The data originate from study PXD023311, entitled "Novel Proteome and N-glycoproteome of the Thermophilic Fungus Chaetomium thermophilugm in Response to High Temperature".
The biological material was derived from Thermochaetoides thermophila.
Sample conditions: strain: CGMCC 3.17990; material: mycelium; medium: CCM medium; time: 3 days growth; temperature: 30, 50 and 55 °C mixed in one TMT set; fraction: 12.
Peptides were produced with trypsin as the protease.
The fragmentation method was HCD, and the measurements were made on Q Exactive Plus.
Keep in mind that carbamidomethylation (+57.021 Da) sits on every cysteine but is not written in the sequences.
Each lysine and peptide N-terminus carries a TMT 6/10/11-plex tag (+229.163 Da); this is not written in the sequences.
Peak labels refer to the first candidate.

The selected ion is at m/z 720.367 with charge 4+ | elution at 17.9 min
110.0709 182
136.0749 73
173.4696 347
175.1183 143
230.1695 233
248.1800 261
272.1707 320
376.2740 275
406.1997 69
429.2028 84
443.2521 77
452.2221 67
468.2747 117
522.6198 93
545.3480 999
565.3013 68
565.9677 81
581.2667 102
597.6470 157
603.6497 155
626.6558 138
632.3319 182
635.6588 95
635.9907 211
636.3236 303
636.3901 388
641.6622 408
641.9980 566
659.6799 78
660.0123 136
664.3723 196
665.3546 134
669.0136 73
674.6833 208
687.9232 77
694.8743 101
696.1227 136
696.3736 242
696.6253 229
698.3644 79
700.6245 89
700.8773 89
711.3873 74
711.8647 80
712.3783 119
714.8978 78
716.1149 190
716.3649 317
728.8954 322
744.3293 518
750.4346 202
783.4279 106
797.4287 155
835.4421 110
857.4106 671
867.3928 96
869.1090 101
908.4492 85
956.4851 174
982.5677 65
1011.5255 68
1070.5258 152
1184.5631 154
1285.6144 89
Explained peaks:
175.1183 y1+
452.2221 y3+
581.2667 y4+
744.3293 y5+
956.4851 y7+
1070.5258 y8+
1184.5631 y9+
1285.6144 y10+
468.2747 b2+
857.4106 b5+
429.2028 b5++
664.3723 b7++
443.2521 b7+++
728.8954 b8++
797.4287 b9++
603.6497 b11+++
641.6622 b12+++
1011.5255 b13++
674.6833 b13+++
712.3783 b14+++
716.1149 precursor-NH3++++
406.1997 int LYE
110.0709 H immonium
136.0749 Y immonium
230.1695 tag ion
641.9980 b12+++ isotope
716.3649 precursor-NH3++++ isotope
Best match: THMEELKEHTNNVLYENYR, probability 99%
Theoretical neutral mass: 2877.4485 Da | Intensity explained: 47% | Protein match: Septin-like protein (CTHT_0032480, G0S572) | Residues: 454-472 | Measured neutral mass: 2877.439 Da | Order taken from the database: T1-H2, M3-E5, L6-K7, N17-Y18